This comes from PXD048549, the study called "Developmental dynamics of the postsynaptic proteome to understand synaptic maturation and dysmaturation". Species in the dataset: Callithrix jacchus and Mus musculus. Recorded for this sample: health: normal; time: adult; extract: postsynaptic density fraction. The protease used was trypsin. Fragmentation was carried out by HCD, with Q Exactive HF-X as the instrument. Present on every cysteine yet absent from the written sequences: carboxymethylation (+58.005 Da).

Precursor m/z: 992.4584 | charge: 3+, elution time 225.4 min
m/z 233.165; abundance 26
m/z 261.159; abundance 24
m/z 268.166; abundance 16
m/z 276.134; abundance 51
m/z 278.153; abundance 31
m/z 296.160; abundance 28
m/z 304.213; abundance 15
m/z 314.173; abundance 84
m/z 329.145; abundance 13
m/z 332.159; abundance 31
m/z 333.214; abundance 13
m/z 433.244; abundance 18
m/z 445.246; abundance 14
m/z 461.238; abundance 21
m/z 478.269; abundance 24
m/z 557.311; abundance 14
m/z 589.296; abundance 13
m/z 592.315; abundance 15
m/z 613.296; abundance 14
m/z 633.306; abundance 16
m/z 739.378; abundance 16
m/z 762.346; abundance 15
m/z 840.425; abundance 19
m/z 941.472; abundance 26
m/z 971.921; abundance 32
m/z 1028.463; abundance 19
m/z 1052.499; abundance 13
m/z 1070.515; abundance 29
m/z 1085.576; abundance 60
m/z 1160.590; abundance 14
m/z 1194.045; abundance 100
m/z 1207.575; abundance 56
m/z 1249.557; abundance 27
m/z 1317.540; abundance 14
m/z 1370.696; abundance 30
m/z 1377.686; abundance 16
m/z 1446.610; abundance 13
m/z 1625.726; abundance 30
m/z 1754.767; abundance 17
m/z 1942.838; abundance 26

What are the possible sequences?
EALFQPSFLGMESCGIHETTFNSIMK
Estimated confidence: high

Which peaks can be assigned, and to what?
internal-LF-CO	233.165
internal-LF	261.159
internal-FQ	276.134
y2	278.153
b3-H2O	296.160
b3	314.173
internal-PSF	332.159
a4	433.244
internal-PSFL	445.246
b4	461.238
y4	478.269
b5	589.296
y5	592.315
internal-PSFLGM	633.306
y6	739.378
y7	840.425
y8	941.472
y17^2	971.921
y18^2	1028.463
y9-H2O	1052.499
y9	1070.515
y21^2	1194.045
y10	1207.575
b22^2	1249.557
y12	1377.686
y14	1625.726
y15	1754.767
y17	1942.838

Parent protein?
Actin, cytoplasmic 2 (Actg1, P63260, Mus musculus), residues 259 to 284 (shared; other genes: 8).